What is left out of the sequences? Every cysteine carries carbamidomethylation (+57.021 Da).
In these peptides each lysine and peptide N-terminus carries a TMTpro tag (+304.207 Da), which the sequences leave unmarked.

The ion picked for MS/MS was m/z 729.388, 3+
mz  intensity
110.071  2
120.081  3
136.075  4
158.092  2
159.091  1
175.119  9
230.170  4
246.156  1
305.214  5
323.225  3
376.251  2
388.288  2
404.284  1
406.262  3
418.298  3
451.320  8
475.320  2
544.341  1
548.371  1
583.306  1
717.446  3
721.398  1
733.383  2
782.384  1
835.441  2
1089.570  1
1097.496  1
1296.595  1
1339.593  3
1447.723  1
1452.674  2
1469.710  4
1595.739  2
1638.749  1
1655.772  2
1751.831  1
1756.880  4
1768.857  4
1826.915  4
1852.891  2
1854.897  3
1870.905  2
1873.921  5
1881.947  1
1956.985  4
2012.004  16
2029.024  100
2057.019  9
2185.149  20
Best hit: LLGEIAQGNENYAGIAAR, carrying a sodium ion in place of a proton (+21.982 Da) at an undetermined site
Confidence: 40%
Alternatives: other [60%]
Neutral mass: 2185.142 Da
Identified fragments: 175.12: y1, 305.21: intact tag, 1768.86: y17, 136.08: immonium Y, 1469.71: y14, 1756.88: b14, 418.30: b1, 717.45: b4, 1339.59: y13-NH3, 1655.77: y16, 835.44: y8, 1452.67: y14-NH3, 158.09: y1-NH3, 246.16: y2, 1751.83: y17-NH3, 1638.75: y16-NH3, 721.40: y7

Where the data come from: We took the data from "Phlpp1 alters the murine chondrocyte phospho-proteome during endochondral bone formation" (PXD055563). Sampled organism(s): Mus musculus. Conditions of this sample: material: chondrocytes; extract: total protein (unenriched); fraction: 07. Protease for the digest: trypsin. Measured on Orbitrap Fusion Lumos.